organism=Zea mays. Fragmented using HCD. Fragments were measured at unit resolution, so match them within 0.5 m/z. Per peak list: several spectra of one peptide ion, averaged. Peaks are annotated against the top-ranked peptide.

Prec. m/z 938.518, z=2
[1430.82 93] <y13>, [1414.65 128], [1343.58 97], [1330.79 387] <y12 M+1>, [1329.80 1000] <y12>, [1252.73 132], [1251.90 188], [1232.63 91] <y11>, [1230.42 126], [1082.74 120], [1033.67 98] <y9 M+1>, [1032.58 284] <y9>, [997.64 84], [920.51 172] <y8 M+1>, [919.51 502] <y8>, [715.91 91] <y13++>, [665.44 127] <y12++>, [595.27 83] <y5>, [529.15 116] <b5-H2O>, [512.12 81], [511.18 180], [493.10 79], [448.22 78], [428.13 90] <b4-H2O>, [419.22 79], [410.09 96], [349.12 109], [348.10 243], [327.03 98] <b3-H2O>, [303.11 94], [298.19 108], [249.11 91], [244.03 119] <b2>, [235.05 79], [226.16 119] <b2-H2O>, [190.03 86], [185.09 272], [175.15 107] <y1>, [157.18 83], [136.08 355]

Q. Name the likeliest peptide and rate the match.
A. ENTTTPSILPNIAHLVR
Certainty: 99%

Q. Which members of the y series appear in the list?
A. y1, y5, y8, y9, y11, y12 and y13.